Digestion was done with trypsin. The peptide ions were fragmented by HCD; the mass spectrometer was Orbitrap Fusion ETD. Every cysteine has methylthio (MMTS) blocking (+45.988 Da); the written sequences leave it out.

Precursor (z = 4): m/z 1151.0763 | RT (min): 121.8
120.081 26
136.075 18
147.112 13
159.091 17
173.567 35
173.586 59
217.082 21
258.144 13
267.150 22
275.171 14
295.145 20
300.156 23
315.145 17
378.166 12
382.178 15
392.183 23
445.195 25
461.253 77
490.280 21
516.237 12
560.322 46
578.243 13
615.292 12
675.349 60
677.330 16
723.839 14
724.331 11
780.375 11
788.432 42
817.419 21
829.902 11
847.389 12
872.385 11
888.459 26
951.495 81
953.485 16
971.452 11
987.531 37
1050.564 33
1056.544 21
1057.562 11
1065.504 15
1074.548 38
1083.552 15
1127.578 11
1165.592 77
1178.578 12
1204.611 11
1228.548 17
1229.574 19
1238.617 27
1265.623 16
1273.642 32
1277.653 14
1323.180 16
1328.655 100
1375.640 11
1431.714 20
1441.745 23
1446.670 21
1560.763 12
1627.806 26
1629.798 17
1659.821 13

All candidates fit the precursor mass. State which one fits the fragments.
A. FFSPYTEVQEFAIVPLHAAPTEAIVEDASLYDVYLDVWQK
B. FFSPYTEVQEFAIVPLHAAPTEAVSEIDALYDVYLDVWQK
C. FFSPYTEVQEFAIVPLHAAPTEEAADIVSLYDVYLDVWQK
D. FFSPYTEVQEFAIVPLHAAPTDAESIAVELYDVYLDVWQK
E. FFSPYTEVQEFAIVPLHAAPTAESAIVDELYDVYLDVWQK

B, which is FFSPYTEVQEFAIVPLHAAPTEAVSEIDALYDVYLDVWQK.

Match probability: 99%
Labelled peaks:
- 147.112: y1
- 275.171: y2
- 461.253: y3
- 560.322: y4
- 675.349: y5
- 788.432: y6
- 951.495: y7
- 1050.564: y8
- 1165.592: y9
- 1328.655: y10
- 1441.745: y11
- 1627.806: y13
- 295.145: b2
- 382.178: b3
- 872.385: b7
- 971.452: b8
- 1228.548: b10
- 1375.640: b11
- 1446.670: b12
- 1074.548: b19^2
- 1273.642: b23^2
- 1323.180: b24^2
- 258.144: y2-17
- 267.150: a2
- 217.082: internal SE
- 300.156: internal EAV
- 315.145: internal WQ
- 378.166: internal YDV
- 392.183: internal LYD
- 445.195: internal SEID
- 490.280: internal PLHAA
- 120.081: imm(F)
- 136.075: imm(Y)
- 159.091: imm(W)